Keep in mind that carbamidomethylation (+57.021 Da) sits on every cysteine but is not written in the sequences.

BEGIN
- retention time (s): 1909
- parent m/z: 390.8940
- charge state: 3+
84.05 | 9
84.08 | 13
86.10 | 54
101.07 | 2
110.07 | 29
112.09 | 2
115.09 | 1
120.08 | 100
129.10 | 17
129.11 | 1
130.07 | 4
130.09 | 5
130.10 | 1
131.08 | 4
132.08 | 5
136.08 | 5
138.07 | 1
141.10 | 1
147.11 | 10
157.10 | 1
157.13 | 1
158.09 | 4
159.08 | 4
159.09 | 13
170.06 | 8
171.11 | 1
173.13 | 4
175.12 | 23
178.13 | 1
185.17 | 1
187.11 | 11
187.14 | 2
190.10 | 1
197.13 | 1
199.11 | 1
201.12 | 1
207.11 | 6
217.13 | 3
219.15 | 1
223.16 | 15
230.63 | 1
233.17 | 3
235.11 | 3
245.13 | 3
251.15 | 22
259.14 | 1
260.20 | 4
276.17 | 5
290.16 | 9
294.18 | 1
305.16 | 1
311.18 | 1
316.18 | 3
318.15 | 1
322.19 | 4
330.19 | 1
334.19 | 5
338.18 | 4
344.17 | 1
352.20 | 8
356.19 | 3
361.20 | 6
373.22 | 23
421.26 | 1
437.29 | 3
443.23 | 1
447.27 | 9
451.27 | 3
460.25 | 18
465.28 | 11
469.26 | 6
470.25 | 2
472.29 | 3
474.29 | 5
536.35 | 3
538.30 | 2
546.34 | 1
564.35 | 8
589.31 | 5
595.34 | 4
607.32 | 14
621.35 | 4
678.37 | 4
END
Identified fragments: {"L/I immonium": 86.10, "H immonium": 110.07, "R-NH3 immonium": 112.09, "F immonium": 120.08, "y1-NH3": 158.09, "PT-CO internal": 171.11, "y1": 175.12, "y3++": 187.11, "PT internal": 199.11, "FS-CO internal": 207.11, "a2": 223.16, "y4++": 230.63, "FS internal": 235.11, "b2": 251.15, "y2-NH3": 259.14, "y2": 276.17, "b3-H2O": 334.19, "b3": 352.20, "y3-NH3": 356.19, "y3": 373.22, "a4": 437.29, "y4-NH3": 443.23, "b4-H2O": 447.27, "y4": 460.25, "b4": 465.28, "b5-H2O": 546.34, "b5": 564.35, "y5-H2O": 589.31, "y5": 607.32}
Peptide call: HITLVFSPTR 99%
Theoretical neutral mass: 1169.6557 Da
Error: +3.8 ppm
Share of listed intensity explained: 66%
Cleavages seen: 8 of 9
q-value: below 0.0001
Protein match: BOS complex subunit NOMO1 (Nomo1, Q6GQT9)
Location: 1132-1141

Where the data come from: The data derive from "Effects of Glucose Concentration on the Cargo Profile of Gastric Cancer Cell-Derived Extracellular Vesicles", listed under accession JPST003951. This sample is of Mus musculus origin. Peptides were generated by digestion with trypsin. Mass spectrometer: Q Exactive.